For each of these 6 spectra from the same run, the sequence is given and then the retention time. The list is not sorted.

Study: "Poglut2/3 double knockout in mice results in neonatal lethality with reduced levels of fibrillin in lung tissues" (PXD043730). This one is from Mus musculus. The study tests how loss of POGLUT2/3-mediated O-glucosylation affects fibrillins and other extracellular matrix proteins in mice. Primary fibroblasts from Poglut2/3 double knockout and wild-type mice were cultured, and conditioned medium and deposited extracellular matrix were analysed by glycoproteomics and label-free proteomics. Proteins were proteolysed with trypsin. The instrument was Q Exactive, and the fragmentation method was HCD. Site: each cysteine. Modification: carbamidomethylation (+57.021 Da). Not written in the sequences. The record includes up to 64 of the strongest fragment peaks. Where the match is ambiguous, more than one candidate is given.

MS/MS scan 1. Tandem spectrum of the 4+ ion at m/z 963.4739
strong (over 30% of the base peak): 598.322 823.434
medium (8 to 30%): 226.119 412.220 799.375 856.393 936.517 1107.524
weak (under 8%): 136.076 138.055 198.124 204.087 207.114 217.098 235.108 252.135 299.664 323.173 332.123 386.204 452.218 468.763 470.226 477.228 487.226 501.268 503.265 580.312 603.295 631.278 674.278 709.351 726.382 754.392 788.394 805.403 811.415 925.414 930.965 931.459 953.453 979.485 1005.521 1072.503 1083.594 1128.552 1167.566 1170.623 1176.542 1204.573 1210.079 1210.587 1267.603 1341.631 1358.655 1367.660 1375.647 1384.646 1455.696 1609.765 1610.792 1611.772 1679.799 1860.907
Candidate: GRTGDSGPAGPPGPPGPPGPPGPPSGGYDFSFLPQPPQEK
Probability: 0.99
Fragment annotation: 501.268 (y4); 598.322 (y5); 299.664 (y5++); 726.382 (y6); 823.434 (y7); 412.220 (y7++); 936.517 (y8); 468.763 (y8++); 1083.594 (y9); 1170.623 (y10); 1610.792 (y33++); 487.226 (b5); 631.278 (b7); 799.375 (b9); 856.393 (b10); 953.453 (b11); 477.228 (b11++); 1107.524 (b13); 1204.573 (b14); 1358.655 (b16); 1455.696 (b17); 1609.765 (b19); 805.403 (b19++); 1860.907 (b22); 930.965 (b22++); 979.485 (b23++); 1128.552 (b27++); 1210.079 (b28++); 1267.603 (b29++); 1384.646 (b31++); 386.204 (y3-H2O); 580.312 (y5-H2O); 709.351 (y6-NH3); 235.108 (b5-H2O++); 1341.631 (b16-NH3); 1375.647 (b31-H2O++); 198.124 (internal PQ-CO); 226.119 (internal PQ); 252.135 (internal GPP); 323.173 (internal PQP); 452.218 (internal PPQE); 503.265 (internal PPGPPG); 136.076 (immonium Y); 931.459 (b22++ isotope); 1210.587 (b28++ isotope)
Retention time: 53.1 min

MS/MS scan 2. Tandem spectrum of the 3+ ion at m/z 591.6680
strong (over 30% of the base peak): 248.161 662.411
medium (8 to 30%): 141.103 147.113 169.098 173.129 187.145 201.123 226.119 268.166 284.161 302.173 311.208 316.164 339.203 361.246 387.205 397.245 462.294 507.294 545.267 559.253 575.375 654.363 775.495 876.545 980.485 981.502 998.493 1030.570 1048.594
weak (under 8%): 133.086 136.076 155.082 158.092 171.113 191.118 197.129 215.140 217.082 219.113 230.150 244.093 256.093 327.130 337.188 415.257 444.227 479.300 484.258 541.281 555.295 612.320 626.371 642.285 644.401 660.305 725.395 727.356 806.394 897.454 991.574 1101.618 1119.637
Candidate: IGPAPAFAGDTISLTITK
Probability: 0.99
Fragment annotation: 147.113 (y1); 248.161 (y2); 361.246 (y3); 462.294 (y4); 575.375 (y5); 662.411 (y6); 775.495 (y7); 876.545 (y8); 991.574 (y9); 1048.594 (y10); 1119.637 (y11); 171.113 (b2); 268.166 (b3); 339.203 (b4); 507.294 (b6); 654.363 (b7); 725.395 (b8); 897.454 (b10); 998.493 (b11); 230.150 (y2-H2O); 644.401 (y6-H2O); 1030.570 (y10-H2O); 1101.618 (y11-H2O); 980.485 (b11-H2O); 311.208 (a4); 479.300 (a6); 626.371 (a7); 141.103 (internal PA-CO); 155.082 (internal GP); 169.098 (internal PA); 173.129 (internal IS-CO); 187.145 (internal TI-CO); 191.118 (internal AF-CO); 197.129 (internal TI-H2O); 201.123 (internal IS); 215.140 (internal TI); 217.082 (internal DT); 219.113 (internal AF); 226.119 (internal GPA); 244.093 (internal AGD); 284.161 (internal TIS-H2O); 302.173 (internal TIS); 316.164 (internal PAF); 337.188 (internal PAPA); 387.205 (internal APAF); 415.257 (internal TISL); 444.227 (internal PAFAG); 484.258 (internal PAPAF); 555.295 (internal PAPAFA); 559.253 (internal PAFAGD)
Retention time: 51.7 min

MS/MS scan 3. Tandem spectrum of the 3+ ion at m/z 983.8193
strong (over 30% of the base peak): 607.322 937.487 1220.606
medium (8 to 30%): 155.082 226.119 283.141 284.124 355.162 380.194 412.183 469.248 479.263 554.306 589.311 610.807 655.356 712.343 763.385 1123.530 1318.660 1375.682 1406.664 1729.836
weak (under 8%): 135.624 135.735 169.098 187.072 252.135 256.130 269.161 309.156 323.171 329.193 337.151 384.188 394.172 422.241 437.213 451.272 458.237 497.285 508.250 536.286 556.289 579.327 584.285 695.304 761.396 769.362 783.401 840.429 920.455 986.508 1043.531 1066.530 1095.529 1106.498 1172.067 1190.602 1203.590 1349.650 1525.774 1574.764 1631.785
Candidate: GPPGAVGAPGPQGFQGPAGEPGEPGQTGPAGPR
Probability: 0.99
Fragment annotation: 329.193 (y3); 497.285 (y5); 554.306 (y6); 655.356 (y7); 840.429 (y9); 937.487 (y10); 469.248 (y10++); 1066.530 (y11); 1220.606 (y13); 610.807 (y13++); 1349.650 (y14); 1406.664 (y15); 1574.764 (y17); 1631.785 (y18); 1172.067 (y25++); 155.082 (b2); 252.135 (b3); 309.156 (b4); 380.194 (b5); 479.263 (b6); 536.286 (b7); 607.322 (b8); 761.396 (b10); 986.508 (b12); 1043.531 (b13); 1190.602 (b14); 1318.660 (b15); 1375.682 (b16); 1729.836 (b20); 920.455 (y10-NH3); 1203.590 (y13-NH3); 589.311 (b8-H2O); 579.327 (a8); 169.098 (internal AP); 187.072 (internal GE); 226.119 (internal PQ); 256.130 (internal TGP); 283.141 (internal GPQ); 284.124 (internal GEP); 323.171 (internal PPGA); 355.162 (internal PAGE); 384.188 (internal PGQT); 412.183 (internal EPGQ); 422.241 (internal PPGAV); 437.213 (internal PGPQG); 584.285 (internal PGPQGF)
Retention time: 39.2 min

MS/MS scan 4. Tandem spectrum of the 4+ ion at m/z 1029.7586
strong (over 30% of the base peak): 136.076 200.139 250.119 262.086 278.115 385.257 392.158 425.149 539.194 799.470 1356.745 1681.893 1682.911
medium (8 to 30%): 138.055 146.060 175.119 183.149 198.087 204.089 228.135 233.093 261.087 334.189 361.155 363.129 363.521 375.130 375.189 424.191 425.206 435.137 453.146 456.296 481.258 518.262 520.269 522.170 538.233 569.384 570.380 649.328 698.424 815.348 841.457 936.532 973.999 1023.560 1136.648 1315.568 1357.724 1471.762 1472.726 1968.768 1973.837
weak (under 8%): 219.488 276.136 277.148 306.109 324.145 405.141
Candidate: NYNM(ox)YIFPVHWQFGQLDQHPIDGYLSHTELAPLR
Probability: 0.99
Fragment annotation: 175.119 (y1); 385.257 (y3); 456.296 (y4); 569.384 (y5); 698.424 (y6); 799.470 (y7); 936.532 (y8); 1023.560 (y9); 1136.648 (y10); 1356.745 (y12); 1471.762 (y13); 1681.893 (y15); 841.457 (y15++); 973.999 (y17++); 278.115 (b2); 392.158 (b3); 539.194 (b4); 815.348 (b6); 261.087 (b2-NH3); 375.130 (b3-NH3); 522.170 (b4-NH3); 250.119 (a2); 262.086 (internal NM(ox)); 276.136 (internal QF); 324.145 (internal HW); 334.189 (internal PVH); 424.191 (internal M(ox)YI); 425.149 (internal YNM(ox)); 481.258 (internal FPVH); 520.269 (internal PVHW); 538.233 (internal NM(ox)YI); 136.076 (immonium Y); 1682.911 (y15 isotope)
Retention time: 59.8 min

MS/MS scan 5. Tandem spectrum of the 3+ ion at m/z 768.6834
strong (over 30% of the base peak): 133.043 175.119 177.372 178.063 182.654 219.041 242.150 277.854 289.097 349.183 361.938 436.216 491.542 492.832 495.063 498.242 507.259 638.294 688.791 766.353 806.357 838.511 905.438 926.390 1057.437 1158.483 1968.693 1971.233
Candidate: QGLCFAEVLQTMCQMASSSR
Probability: 0.99
Fragment annotation: 175.119 (y1); 349.183 (y3); 436.216 (y4); 507.259 (y5); 638.294 (y6); 766.353 (y7); 926.390 (y8); 1057.437 (y9); 1158.483 (y10); 806.357 (b7); 905.438 (b8); 242.150 (internal LQ); 289.097 (internal CQ); 133.043 (immonium C(cam))
Retention time: 69.0 min

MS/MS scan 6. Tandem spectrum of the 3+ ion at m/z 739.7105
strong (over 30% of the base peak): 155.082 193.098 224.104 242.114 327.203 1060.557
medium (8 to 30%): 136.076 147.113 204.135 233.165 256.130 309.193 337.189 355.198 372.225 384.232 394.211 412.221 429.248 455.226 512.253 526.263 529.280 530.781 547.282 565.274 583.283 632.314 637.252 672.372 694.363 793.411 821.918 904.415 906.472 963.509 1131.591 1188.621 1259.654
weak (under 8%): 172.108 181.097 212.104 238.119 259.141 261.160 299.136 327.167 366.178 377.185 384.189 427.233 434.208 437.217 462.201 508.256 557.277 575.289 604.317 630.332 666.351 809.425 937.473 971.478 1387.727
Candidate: GYPGSIGPTGAAGAPGPHGSVGPAGK
Probability: 0.99
Fragment annotation: 147.113 (y1); 204.135 (y2); 372.225 (y4); 429.248 (y5); 672.372 (y8); 809.425 (y9); 906.472 (y10); 963.509 (y11); 1060.557 (y12); 530.781 (y12++); 1131.591 (y13); 1188.621 (y14); 1259.654 (y15); 630.332 (y15++); 1387.727 (y17); 694.363 (y17++); 793.411 (y19++); 821.918 (y20++); 666.351 (y24+++); 462.201 (b5); 575.289 (b6); 632.314 (b7); 355.198 (y4-NH3); 412.221 (y5-NH3); 557.277 (b6-H2O); 193.098 (a2); 434.208 (a5); 155.082 (internal PG); 224.104 (internal PGS-H2O); 238.119 (internal GPT-H2O); 242.114 (internal PGS); 256.130 (internal GPT); 327.167 (internal PTGA); 455.226 (internal PTGAAG); 136.076 (immonium Y)
Retention time: 29.1 min